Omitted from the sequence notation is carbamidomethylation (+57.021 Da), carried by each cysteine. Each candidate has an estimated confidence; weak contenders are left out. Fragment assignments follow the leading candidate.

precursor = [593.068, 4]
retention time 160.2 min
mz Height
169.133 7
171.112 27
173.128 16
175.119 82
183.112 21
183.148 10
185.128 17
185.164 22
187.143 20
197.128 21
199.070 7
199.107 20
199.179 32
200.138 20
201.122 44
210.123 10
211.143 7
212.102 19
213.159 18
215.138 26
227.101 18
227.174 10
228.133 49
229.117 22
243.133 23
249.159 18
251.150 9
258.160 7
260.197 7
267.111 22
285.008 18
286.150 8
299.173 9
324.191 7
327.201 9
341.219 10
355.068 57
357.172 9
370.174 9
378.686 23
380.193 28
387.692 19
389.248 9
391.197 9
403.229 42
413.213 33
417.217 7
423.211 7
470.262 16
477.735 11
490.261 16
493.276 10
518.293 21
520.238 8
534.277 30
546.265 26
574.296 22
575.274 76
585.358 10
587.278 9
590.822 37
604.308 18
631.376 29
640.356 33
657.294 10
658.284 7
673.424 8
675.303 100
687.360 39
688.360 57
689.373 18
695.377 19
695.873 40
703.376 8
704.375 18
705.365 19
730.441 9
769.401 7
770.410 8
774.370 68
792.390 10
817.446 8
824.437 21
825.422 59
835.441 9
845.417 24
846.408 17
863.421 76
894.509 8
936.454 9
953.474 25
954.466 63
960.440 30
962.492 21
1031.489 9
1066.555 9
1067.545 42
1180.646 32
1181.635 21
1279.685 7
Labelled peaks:
171.112: int. AV
175.119: y1
185.164: int. VL-CO
199.179: int. LI-CO
200.138: int. VQ-CO
201.122: int. N[Deamidated]L-CO
213.159: int. VL
215.138: int. IE-CO
227.174: int. LI
228.133: int. VQ
229.117: int. N[Deamidated]L
243.133: int. IE
251.150: int. HI
258.160: b2-H2O
267.111: int. EH
299.173: int. AVQ
327.201: int. VQV
341.219: int. QVL
380.193: int. IEH
387.692: b7-H2O²⁺
391.197: b3
403.229: y3
413.213: y7²⁺
423.211: b8-H2O²⁺
477.735: y8²⁺
490.261: b4
493.276: int. LIEH
534.277: y9²⁺
575.274: y5
587.278: b5-NH3
590.822: y10²⁺
604.308: b5
640.356: y11²⁺
688.360: y6
695.377: y12-H2O²⁺
695.873: y12-NH3²⁺
704.375: y12²⁺
705.365: b6
774.370: b7-H2O
792.390: b7
824.437: y15-NH3²⁺
825.422: y7
845.417: b8-H2O
846.408: b8-NH3
863.421: b8
936.454: y8-H2O
954.466: y8
962.492: b9
1067.545: y9
1180.646: y10
1279.685: y11
Top hit: KFDVNTSAVQVLIEHIGN[Deamidated]LDR, confident, 98%
Modified residues: deamidation on N18
Elemental formula: C104H169N29O34
Theoretical neutral mass: 2368.2387 Da
Cleavages seen: 16 of 20
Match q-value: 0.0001
Measured neutral mass: 2368.243 Da
Order not fixed by the main ion series: K1-D3, G17-N18, L19-D20

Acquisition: Biological source: Mus musculus. Peptides were generated by digestion with trypsin. MS2 spectra: HCD, acquired on Q Exactive.